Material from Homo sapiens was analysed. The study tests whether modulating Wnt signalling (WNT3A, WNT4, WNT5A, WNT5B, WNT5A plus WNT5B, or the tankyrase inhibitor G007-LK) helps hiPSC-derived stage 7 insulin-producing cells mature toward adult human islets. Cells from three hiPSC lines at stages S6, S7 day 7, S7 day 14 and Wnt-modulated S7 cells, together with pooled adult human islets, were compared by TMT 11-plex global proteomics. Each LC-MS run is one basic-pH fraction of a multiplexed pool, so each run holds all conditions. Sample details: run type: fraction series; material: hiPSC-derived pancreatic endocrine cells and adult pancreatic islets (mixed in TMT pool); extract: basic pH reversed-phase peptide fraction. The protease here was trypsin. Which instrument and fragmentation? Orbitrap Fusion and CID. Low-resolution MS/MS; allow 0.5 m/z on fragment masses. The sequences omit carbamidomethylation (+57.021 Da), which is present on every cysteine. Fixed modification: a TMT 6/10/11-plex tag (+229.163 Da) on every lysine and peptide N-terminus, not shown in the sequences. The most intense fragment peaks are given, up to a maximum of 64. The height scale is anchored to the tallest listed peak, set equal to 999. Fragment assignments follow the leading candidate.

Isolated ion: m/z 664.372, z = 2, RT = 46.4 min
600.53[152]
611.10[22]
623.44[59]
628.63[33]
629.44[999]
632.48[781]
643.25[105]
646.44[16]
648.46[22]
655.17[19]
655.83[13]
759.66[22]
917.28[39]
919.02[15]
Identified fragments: -
Ranked matches: {"VM(+15.99)ESM(+15.99)LK": "60%"}
Neutral mass: 1326.729 Da